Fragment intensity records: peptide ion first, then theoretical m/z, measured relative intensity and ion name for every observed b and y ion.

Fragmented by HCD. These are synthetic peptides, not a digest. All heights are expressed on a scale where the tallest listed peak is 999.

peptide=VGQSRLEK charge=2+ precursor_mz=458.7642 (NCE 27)
147.113 (I=390) <y1>
157.097 (I=167) <b2>
276.155 (I=59) <y2>
285.156 (I=68) <b3>
380.719 (I=346) <y6(2+)>
385.711 (I=72) <b7(2+)>
389.239 (I=39) <y3>
409.230 (I=999) <y7(2+)>
528.289 (I=87) <b5>
545.341 (I=46) <y4>
632.373 (I=400) <y5>
641.373 (I=105) <b6>
760.431 (I=278) <y6>
770.416 (I=630) <b7>
817.453 (I=860) <y7>

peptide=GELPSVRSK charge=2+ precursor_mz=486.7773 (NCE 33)
147.113 (I=13) <y1>
187.071 (I=327) <b2>
234.145 (I=7) <y2>
288.677 (I=5) <y5(2+)>
300.155 (I=47) <b3>
337.203 (I=529) <y6(2+)>
390.246 (I=18) <y3>
393.745 (I=120) <y7(2+)>
397.208 (I=4) <b4>
458.267 (I=5) <y8(2+)>
489.314 (I=34) <y4>
576.346 (I=160) <y5>
583.309 (I=1) <b6>
673.399 (I=999) <y6>
739.410 (I=5) <b7>
786.483 (I=70) <y7>

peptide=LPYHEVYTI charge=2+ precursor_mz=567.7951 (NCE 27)
132.102 (I=754) <y1>
211.144 (I=93) <b2>
233.150 (I=999) <y2>
370.192 (I=93) <b6(2+)>
396.213 (I=79) <y3>
451.724 (I=101) <b7(2+)>
502.248 (I=465) <b8(2+)>
511.253 (I=199) <y8(2+)>
511.266 (I=199) <b4>
640.309 (I=226) <b5>
739.377 (I=829) <b6>
761.383 (I=70) <y6>
902.441 (I=994) <b7>
1003.488 (I=516) <b8>
1021.499 (I=163) <y8>

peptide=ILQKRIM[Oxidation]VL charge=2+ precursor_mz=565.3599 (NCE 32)
132.102 (I=41) <y1>
227.175 (I=294) <b2>
231.170 (I=97) <y2>
355.234 (I=57) <b3>
378.206 (I=65) <y3>
388.247 (I=19) <y6(2+)>
450.278 (I=156) <b7(2+)>
452.276 (I=299) <y7(2+)>
491.290 (I=62) <y4>
499.813 (I=143) <b8(2+)>
508.818 (I=840) <y8(2+)>
639.430 (I=102) <b5>
647.391 (I=220) <y5>
752.514 (I=53) <b6>
775.486 (I=509) <y6>
899.549 (I=81) <b7>
903.544 (I=999) <y7>
998.618 (I=25) <b8>
1016.628 (I=227) <y8>